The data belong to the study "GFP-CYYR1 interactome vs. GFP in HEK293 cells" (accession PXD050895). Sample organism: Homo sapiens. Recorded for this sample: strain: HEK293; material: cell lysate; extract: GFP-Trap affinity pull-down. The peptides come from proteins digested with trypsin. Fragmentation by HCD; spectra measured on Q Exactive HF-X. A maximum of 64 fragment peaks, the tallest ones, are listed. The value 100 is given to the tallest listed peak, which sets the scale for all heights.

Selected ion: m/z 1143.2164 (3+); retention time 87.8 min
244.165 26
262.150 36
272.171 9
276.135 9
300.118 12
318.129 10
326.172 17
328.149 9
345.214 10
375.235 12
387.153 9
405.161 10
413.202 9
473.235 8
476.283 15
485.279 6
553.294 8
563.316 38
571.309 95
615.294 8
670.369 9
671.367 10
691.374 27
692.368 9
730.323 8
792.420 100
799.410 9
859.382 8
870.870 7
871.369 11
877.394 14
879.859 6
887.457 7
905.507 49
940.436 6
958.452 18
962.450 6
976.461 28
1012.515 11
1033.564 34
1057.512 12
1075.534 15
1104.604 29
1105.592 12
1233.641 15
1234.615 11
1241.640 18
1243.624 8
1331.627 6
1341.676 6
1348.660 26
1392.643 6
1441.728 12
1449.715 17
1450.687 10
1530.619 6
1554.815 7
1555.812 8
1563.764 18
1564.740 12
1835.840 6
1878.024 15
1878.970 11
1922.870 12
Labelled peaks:
- y2 +SR, 262.150
- y3 +I, 375.235
- y4 +T, 476.283
- y5 +S, 563.316
- y6 +Q, 691.374
- y7 +T, 792.420
- y8 +I, 905.507
- y9 +Q, 1033.564
- y10 +A, 1104.604
- y11 +E, 1233.641
- y12 +D, 1348.660
- y13 +T, 1449.715
- y14 +N, 1563.764
- b3 +STE, 318.129
- b4 +S, 405.161
- b6 +PI, 615.294
- b7 +D, 730.323
- b8 +F, 877.394
- b9 +V, 976.461
- b10 +V, 1075.534
- b13 +TDT, 1392.643
- y12-NH3, 1331.627
- b3-H2O, 300.118
- b4-H2O, 387.153
- b8-H2O, 859.382
- b9-H2O, 958.452
- b10-H2O, 1057.512
- PID internal, 326.172
- SPID internal, 413.202
- PIDF internal, 473.235
Hits:
  STESPIDFVVTDTISGSQNTDEAQITQSTISR: secure
Calculated monoisotopic mass: 3426.6274 Da; Intensity explained: 60%; Cleavages seen: 21 of 31; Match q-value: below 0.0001; Protein: E3 ubiquitin-protein ligase pellino homolog 2 (PELI2, Q9HAT8); Protein positions: 107-138; Observed mass: 3426.627 Da